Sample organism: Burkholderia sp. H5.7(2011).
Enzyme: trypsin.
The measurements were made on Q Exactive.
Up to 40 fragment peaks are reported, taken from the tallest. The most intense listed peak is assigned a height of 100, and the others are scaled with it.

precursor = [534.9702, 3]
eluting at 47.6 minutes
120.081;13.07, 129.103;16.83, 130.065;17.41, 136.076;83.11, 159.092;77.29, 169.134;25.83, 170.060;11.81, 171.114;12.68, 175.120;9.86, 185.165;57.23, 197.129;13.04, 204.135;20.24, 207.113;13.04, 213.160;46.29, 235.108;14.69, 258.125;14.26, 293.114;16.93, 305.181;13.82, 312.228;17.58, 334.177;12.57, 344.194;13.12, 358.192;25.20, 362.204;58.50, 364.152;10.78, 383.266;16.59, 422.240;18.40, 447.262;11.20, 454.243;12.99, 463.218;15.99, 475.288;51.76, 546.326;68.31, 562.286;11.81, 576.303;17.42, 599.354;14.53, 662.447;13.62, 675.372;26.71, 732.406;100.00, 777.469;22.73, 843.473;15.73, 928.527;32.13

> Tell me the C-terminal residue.
Lysine, symbol K.

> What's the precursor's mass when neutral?
1601.889 Da, i.e. (m/z − 1.00728) × 3.

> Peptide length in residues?
Number of residues: 15.

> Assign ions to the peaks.
y2 (204.135), y3 (305.181), y4 (362.204), y5 (475.288), y7 (732.406), y9 (928.527), b2 (213.160), b3 (312.228), b4 (383.266), b5 (546.326), b6 (675.372), y1-H2O (129.103), y4-H2O (344.194), y7-NH3(2+) (358.192), a2 (185.165), int(PV-CO) (169.134), int(VA) (171.114), int(PV) (197.129), int(AY-CO) (207.113), int(AY) (235.108), int(WA) (258.125), int(YE) (293.114), int(VAY) (334.177), int(AYE) (364.152), int(PVWA) (454.243), int(VAYE) (463.218), imm Y (136.076), imm W (159.092)

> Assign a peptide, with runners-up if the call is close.
  IVVAYEPVWAIGTGK [99%]

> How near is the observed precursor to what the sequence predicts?
From the calculated m/z, 534.9679, an error of +4.4 ppm follows.